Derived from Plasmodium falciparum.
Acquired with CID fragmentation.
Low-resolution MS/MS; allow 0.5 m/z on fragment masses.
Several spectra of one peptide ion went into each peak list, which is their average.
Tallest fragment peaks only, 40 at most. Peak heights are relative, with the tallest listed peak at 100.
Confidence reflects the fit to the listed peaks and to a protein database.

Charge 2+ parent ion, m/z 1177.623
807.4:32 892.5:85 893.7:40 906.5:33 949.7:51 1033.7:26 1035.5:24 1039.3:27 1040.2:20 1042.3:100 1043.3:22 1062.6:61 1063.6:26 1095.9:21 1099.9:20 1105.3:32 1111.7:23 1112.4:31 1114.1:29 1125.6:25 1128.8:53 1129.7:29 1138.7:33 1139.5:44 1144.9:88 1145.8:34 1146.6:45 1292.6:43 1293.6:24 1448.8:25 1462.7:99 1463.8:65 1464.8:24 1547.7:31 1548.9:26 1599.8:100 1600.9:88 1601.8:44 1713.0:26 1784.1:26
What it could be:
* VGDSVIAIHGIKEEVSGGTNLMK, probability 99%
PTMs: none
Monoisotopic mass: 2353.2311 Da
Matched intensity: 56%
Bond coverage: 11 of 22
Residues the ladder does not order: V1-G2, S4-I6, G10-I11, K12-E13, S16-L21, M22-K23
Fragment annotation: 807.4: y8 | 892.5: b9 | 893.7: b9 isotope | 906.5: y9 | 1035.5: y10 | 1039.3: b21^2 | 1042.3: y20^2 | 1062.6: b11 | 1063.6: b11 isotope | 1099.9: y21^2 | 1292.6: y12 | 1293.6: y12 isotope | 1448.8: b14 | 1462.7: y14 | 1463.8: y14 isotope | 1599.8: y15 | 1600.9: y15 isotope | 1713.0: y16 | 1784.1: y17